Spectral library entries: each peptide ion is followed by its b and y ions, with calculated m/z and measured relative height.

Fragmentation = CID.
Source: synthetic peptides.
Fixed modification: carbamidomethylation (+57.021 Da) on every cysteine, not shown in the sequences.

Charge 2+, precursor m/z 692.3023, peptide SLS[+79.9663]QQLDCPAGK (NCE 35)
(201.123, 6) (b2)
(204.134, 14) (y2)
(275.171, 9) (y3)
(324.145, 1) (y6²⁺)
(368.122, 8) (b3)
(372.224, 84) (y4)
(380.687, 25) (y7²⁺)
(444.716, 5) (y8²⁺)
(496.180, 4) (b4)
(508.745, 11) (y9²⁺)
(532.255, 100) (y5)
(592.244, 35) (y10²⁺)
(624.239, 43) (b5)
(647.282, 84) (y6)
(648.786, 66) (y11²⁺)
(737.323, 21) (b6)
(760.366, 52) (y7)
(852.350, 39) (b7)
(888.424, 44) (y8)
(1012.381, 14) (b8)
(1016.483, 17) (y9)
(1109.433, 1) (b9)
(1180.470, 10) (b10)
(1183.481, 15) (y10)
(1237.492, 28) (b11)

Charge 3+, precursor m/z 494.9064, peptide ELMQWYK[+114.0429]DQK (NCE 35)
(147.113, 1) (y1)
(243.134, 4) (b2)
(275.171, 25) (y2)
(316.672, 52) (y4²⁺)
(374.174, 2) (b3)
(390.198, 28) (y3)
(398.203, 51) (y5²⁺)
(502.233, 1) (b4)
(547.260, 19) (b7²⁺)
(555.272, 100) (y7²⁺)
(604.774, 8) (b8²⁺)
(620.793, 38) (y8²⁺)
(632.336, 15) (y4)
(668.803, 1) (b9²⁺)
(677.335, 4) (y9²⁺)
(795.400, 3) (y5)
(851.376, 1) (b6)

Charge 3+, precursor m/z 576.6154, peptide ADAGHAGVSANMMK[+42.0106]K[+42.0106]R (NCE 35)
(175.119, 7) (y1)
(187.071, 3) (b2)
(258.108, 8) (b3)
(315.130, 1) (b4)
(323.689, 19) (y4²⁺)
(345.224, 37) (y2)
(383.678, 3) (b9²⁺)
(389.209, 21) (y5²⁺)
(419.196, 7) (b10²⁺)
(446.231, 33) (y6²⁺)
(452.189, 3) (b5)
(476.218, 21) (b11²⁺)
(481.749, 10) (y7²⁺)
(515.330, 88) (y3)
(523.226, 10) (b6)
(525.265, 17) (y8²⁺)
(541.738, 61) (b12²⁺)
(603.310, 2) (y10²⁺)
(607.258, 24) (b13²⁺)
(638.829, 5) (y11²⁺)
(646.370, 100) (y4)
(679.316, 12) (b8)
(692.311, 29) (b14²⁺)
(707.358, 3) (y12²⁺)
(735.869, 5) (y13²⁺)
(766.348, 9) (b9)
(771.387, 12) (y14²⁺)
(777.411, 68) (y5)
(828.901, 3) (y15²⁺)
(837.385, 16) (b10)
(891.454, 14) (y6)
(951.428, 25) (b11)
(1082.468, 12) (b12)
(1213.509, 4) (b13)

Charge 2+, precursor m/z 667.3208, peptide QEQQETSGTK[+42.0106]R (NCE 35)
(258.108, 12) (b2)
(345.224, 33) (y2)
(346.190, 3) (y6²⁺)
(386.167, 10) (b3)
(446.272, 20) (y3)
(474.741, 4) (y8²⁺)
(503.294, 80) (y4)
(514.226, 7) (b4)
(538.770, 17) (y9²⁺)
(590.326, 94) (y5)
(603.292, 6) (y10²⁺)
(643.268, 10) (b5)
(691.373, 100) (y6)
(744.316, 13) (b6)
(820.416, 45) (y7)
(831.348, 10) (b7)
(888.369, 2) (b8)
(948.474, 20) (y8)
(989.417, 5) (b9)
(1076.533, 16) (y9)
(1159.523, 14) (b10)
(1205.576, 2) (y10)

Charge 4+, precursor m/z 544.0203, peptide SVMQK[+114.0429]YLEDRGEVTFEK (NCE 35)
(187.108, 3) (b2)
(318.148, 1) (b3)
(344.676, 2) (b5²⁺)
(403.863, 2) (y10³⁺)
(426.208, 2) (b6²⁺)
(441.558, 3) (y11³⁺)
(446.207, 2) (b4)
(455.559, 1) (b10³⁺)
(474.566, 1) (b11³⁺)
(482.750, 2) (b7²⁺)
(483.256, 4) (y8²⁺)
(495.912, 3) (y12³⁺)
(517.580, 2) (b12³⁺)
(524.271, 9) (y4)
(576.625, 4) (y13³⁺)
(605.291, 22) (y10²⁺)
(619.311, 6) (y14³⁺)
(661.833, 15) (y11²⁺)
(662.991, 100) (y15³⁺)
(688.345, 3) (b5)
(696.014, 2) (y16³⁺)
(711.346, 1) (b11²⁺)
(743.365, 8) (y12²⁺)
(775.867, 1) (b12²⁺)
(851.408, 1) (b6)

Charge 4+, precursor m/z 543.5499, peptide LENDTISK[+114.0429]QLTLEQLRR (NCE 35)
(243.134, 9) (b2)
(331.220, 1) (y2)
(407.748, 3) (y6²⁺)
(458.272, 29) (y7²⁺)
(466.944, 7) (y10³⁺)
(472.204, 4) (b4)
(495.955, 24) (y11³⁺)
(508.256, 1) (b8²⁺)
(514.814, 14) (y8²⁺)
(567.332, 13) (y13³⁺)
(572.363, 2) (y4)
(573.251, 4) (b5)
(578.844, 13) (y9²⁺)
(605.674, 14) (y14³⁺)
(628.828, 2) (b10²⁺)
(643.689, 100) (y15³⁺)
(686.703, 25) (y16³⁺)
(699.912, 5) (y10²⁺)
(701.405, 1) (y5)
(743.428, 13) (y11²⁺)
(799.970, 3) (y12²⁺)
(800.415, 3) (b13²⁺)
(850.494, 6) (y13²⁺)

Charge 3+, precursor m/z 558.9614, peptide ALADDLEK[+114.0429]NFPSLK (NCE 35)
(185.128, 6) (b2)
(256.166, 1) (b3)
(444.282, 9) (y4)
(474.269, 4) (y7²⁺)
(485.746, 1) (b8²⁺)
(486.219, 1) (b5)
(538.790, 3) (y8²⁺)
(542.767, 1) (b9²⁺)
(591.350, 3) (y5)
(595.332, 3) (y9²⁺)
(599.304, 2) (b6)
(616.301, 3) (b10²⁺)
(652.846, 3) (y10²⁺)
(705.393, 4) (y6)
(710.359, 15) (y11²⁺)
(728.346, 2) (b7)
(745.878, 100) (y12²⁺)
(764.886, 1) (b13²⁺)
(802.420, 3) (y13²⁺)

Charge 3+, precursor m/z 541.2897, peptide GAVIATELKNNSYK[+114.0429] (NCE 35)
(228.134, 13) (b3)
(261.156, 7) (y1)
(313.151, 4) (y4²⁺)
(341.218, 8) (b4)
(412.255, 5) (b5)
(424.219, 6) (y2)
(434.220, 3) (y6²⁺)
(442.266, 3) (b9²⁺)
(490.762, 5) (y7²⁺)
(499.287, 44) (b10²⁺)
(511.251, 3) (y3)
(513.303, 5) (b6)
(555.283, 2) (y8²⁺)
(556.309, 2) (b11²⁺)
(599.825, 6) (b12²⁺)
(605.807, 18) (y9²⁺)
(641.325, 70) (y10²⁺)
(681.357, 3) (b13²⁺)
(697.867, 100) (y11²⁺)
(739.337, 9) (y5)
(747.402, 27) (y12²⁺)
(755.430, 3) (b8)

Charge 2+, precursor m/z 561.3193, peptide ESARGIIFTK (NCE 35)
(248.160, 41) (y2)
(395.229, 55) (y3)
(417.763, 3) (y7²⁺)
(437.743, 3) (b8²⁺)
(444.220, 7) (b4)
(453.282, 4) (y8²⁺)
(488.267, 10) (b9²⁺)
(496.798, 75) (y9²⁺)
(501.242, 4) (b5)
(508.313, 24) (y4)
(614.326, 23) (b6)
(621.397, 2) (y5)
(678.419, 15) (y6)
(727.410, 95) (b7)
(874.478, 100) (b8)
(905.557, 1) (y8)
(975.526, 68) (b9)
(992.589, 3) (y9)

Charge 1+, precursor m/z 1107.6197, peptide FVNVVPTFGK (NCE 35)
(351.203, 5) (y3)
(361.187, 3) (b3)
(452.250, 2) (y4)
(460.255, 8) (b4)
(549.303, 100) (y5)
(559.324, 6) (b5)
(648.372, 10) (y6)
(747.440, 2) (y7)
(757.424, 1) (b7)
(861.483, 8) (y8)
(904.493, 5) (b8)
(961.514, 2) (b9)

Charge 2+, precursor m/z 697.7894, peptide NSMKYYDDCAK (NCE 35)
(378.181, 6) (y3)
(386.153, 1) (y6²⁺)
(461.218, 38) (b4)
(493.208, 12) (y4)
(531.732, 3) (y8²⁺)
(589.218, 100) (b9²⁺)
(608.234, 15) (y5)
(624.281, 15) (b5)
(640.768, 16) (y10²⁺)
(771.298, 33) (y6)
(787.344, 7) (b6)
(902.371, 5) (b7)
(934.361, 64) (y7)
(1017.398, 3) (b8)
(1177.429, 4) (b9)
(1248.466, 4) (b10)

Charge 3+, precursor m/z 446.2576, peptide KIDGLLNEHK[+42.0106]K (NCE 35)
(147.113, 7) (y1)
(159.113, 2) (y2²⁺)
(227.642, 7) (y3²⁺)
(242.186, 6) (b2)
(264.163, 3) (b5²⁺)
(292.164, 2) (y4²⁺)
(317.218, 15) (y2)
(349.185, 10) (y5²⁺)
(357.213, 8) (b3)
(377.727, 2) (b7²⁺)
(405.727, 7) (y6²⁺)
(414.235, 9) (b4)
(454.277, 15) (y3)
(462.269, 2) (y7²⁺)
(490.780, 23) (y8²⁺)
(510.777, 15) (b9²⁺)
(527.319, 23) (b5)
(548.293, 86) (y9²⁺)
(583.320, 11) (y4)
(595.830, 14) (b10²⁺)
(604.835, 100) (y10²⁺)
(640.403, 13) (b6)
(697.363, 16) (y5)
(754.446, 5) (b7)
(810.447, 5) (y6)
(883.488, 1) (b8)
(1020.547, 1) (b9)

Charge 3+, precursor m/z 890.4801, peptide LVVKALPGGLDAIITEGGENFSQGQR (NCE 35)
(303.178, 1) (y2)
(360.199, 30) (y3)
(361.252, 6) (b7²⁺)
(440.323, 5) (b4)
(488.258, 16) (y4)
(511.360, 6) (b5)
(532.329, 3) (b11²⁺)
(540.247, 1) (y10²⁺)
(567.848, 9) (b12²⁺)
(575.290, 41) (y5)
(604.768, 1) (y11²⁺)
(624.444, 44) (b6)
(655.292, 9) (y12²⁺)
(680.932, 13) (b14²⁺)
(711.834, 6) (y13²⁺)
(721.497, 2) (b7)
(722.358, 21) (y6)
(731.456, 7) (b15²⁺)
(768.376, 10) (y14²⁺)
(795.977, 22) (b16²⁺)
(803.895, 3) (y15²⁺)
(824.488, 21) (b17²⁺)
(835.540, 2) (b9)
(836.401, 24) (y7)
(852.998, 11) (b18²⁺)
(861.408, 4) (y16²⁺)
(917.520, 14) (b19²⁺)
(948.624, 4) (b10)
(965.444, 12) (y8)
(974.972, 20) (y19²⁺)
(1022.465, 19) (y9)
(1023.498, 16) (y20²⁺)
(1048.075, 56) (b21²⁺)
(1063.651, 6) (b11)
(1079.486, 38) (y10)
(1080.040, 24) (y21²⁺)
(1091.591, 30) (b22²⁺)
(1115.559, 2) (y22²⁺)
(1134.688, 9) (b12)
(1155.621, 89) (b23²⁺)
(1179.606, 2) (y23²⁺)
(1184.131, 12) (b24²⁺)
(1208.529, 9) (y11)
(1229.140, 2) (y24²⁺)
(1248.161, 100) (b25²⁺)
(1278.674, 1) (y25²⁺)
(1309.577, 12) (y12)
(1360.856, 8) (b14)
(1422.661, 5) (y13)
(1461.904, 3) (b15)

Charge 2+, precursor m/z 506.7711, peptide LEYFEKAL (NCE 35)
(203.139, 4) (y2)
(243.134, 39) (b2)
(331.234, 4) (y3)
(385.708, 8) (y6²⁺)
(405.705, 2) (b6²⁺)
(406.197, 10) (b3)
(441.224, 26) (b7²⁺)
(450.229, 7) (y7²⁺)
(460.277, 10) (y4)
(553.266, 4) (b4)
(607.345, 21) (y5)
(682.308, 5) (b5)
(770.408, 100) (y6)
(810.403, 8) (b6)
(881.440, 22) (b7)
(899.451, 5) (y7)